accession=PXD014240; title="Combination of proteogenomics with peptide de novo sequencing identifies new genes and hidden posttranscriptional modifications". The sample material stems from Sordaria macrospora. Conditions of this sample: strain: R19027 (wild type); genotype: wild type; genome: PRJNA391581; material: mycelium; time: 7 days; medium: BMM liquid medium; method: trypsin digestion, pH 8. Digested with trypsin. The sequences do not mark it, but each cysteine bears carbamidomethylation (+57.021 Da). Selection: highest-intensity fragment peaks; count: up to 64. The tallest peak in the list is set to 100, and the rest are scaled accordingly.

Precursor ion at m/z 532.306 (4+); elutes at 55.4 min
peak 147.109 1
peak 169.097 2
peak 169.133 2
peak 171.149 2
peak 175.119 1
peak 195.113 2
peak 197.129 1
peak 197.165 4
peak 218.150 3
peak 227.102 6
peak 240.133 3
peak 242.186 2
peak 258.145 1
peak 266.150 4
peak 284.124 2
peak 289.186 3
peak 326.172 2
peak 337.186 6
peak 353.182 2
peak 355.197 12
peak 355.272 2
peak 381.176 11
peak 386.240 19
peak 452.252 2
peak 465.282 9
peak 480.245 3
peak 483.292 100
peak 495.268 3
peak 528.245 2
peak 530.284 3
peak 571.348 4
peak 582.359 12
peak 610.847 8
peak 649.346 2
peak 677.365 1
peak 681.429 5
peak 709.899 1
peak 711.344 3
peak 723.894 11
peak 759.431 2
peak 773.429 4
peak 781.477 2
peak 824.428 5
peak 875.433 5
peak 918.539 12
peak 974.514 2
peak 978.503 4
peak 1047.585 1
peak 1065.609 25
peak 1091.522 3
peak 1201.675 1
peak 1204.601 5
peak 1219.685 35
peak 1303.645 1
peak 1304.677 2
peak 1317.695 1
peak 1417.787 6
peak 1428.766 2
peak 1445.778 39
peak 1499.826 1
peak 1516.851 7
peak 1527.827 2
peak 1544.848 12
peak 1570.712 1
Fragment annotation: 218.150 y_2 +AK, 289.186 y_3 +A, 386.240 y_4 +P, 483.292 y_5 +P, 582.359 y_6 +V, 681.429 y_7 +V, 242.186 b_2 +KI, 355.272 b_3 +L, 571.348 b_5 +SE, 781.477 b_7 +PL, 918.539 b_8 +H, 1065.609 b_9 +F, 1219.685 b_11 +PG, 1445.778 b_13 +PE, 1544.848 b_14 +V, 169.133 b_3-H2O(2+), 1201.675 b_11-H2O, 1527.827 b_14-NH3, 1417.787 a_13, 1516.851 a_14, 169.097 int PA, 195.113 int PP, 197.129 int VP, 227.102 int EP, 240.133 int PAA, 266.150 int PPA, 284.124 int GPE, 326.172 int PEV, 337.186 int PPAA, 381.176 int PGPE, 480.245 int PGPEV, 495.268 int PLHF, 649.346 int PLHFPG
First choice: KILSEPLHFPGPEVVPPAAK [very high]
PTMs: none
Formula: C101H160N24O26
Calculated mass: 2125.1936 Da
Backbone bonds with an ion: 13 of 19
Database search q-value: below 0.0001
Species: Sordaria macrospora
Neutral mass: 2125.195 Da
Residues the ladder does not order: K1-I2, S4-E5, P6-L7, P10-G11, P12-E13, A19-K20